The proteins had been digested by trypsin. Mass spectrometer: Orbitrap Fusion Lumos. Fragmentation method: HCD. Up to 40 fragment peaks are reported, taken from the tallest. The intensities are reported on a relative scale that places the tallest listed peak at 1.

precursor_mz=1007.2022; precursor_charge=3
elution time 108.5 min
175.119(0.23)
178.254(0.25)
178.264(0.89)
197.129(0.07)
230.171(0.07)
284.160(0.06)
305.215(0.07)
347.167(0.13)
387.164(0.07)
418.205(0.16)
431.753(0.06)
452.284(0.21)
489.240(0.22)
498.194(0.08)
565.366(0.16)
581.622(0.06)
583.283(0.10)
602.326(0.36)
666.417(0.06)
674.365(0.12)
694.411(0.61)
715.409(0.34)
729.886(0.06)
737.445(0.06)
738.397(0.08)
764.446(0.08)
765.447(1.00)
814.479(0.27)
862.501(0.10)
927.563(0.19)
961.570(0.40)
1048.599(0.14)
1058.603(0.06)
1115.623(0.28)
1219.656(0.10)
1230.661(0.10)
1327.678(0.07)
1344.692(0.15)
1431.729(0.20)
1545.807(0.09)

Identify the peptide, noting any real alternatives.
[TMTpro]-FLEAPVSGNQQLSNDGMLVILAAGDR
Certainty: high
Other contenders: nothing close

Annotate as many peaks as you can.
[(175.119, "y1"), (197.129, "int PV"), (284.160, "int PVS"), (305.215, "tag ion"), (347.167, "y3"), (387.164, "int SGNQ"), (418.205, "y4"), (452.284, "b1"), (489.240, "y5"), (565.366, "b2"), (583.283, "int PVSGNQ"), (602.326, "y6"), (666.417, "a3"), (694.411, "b3"), (715.409, "y7"), (765.447, "b4"), (814.479, "y8"), (862.501, "b5"), (927.563, "y9"), (961.570, "b6"), (1048.599, "b7"), (1058.603, "y10"), (1115.623, "y11"), (1219.656, "b9"), (1230.661, "y12"), (1327.678, "y13-NH3"), (1344.692, "y13"), (1431.729, "y14")]

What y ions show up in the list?
y1, y3, y4, y5, y6, y7, y8, y9, y10, y11, y12, y13 and y14.

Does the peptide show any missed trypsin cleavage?
The peptide contains none.

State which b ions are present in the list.
b1, b2, b3, b4, b5, b6, b7 and b9.

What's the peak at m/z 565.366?
The ion at m/z 565.366 is b2, corresponding to the first 2 residues (FL), charge 1+.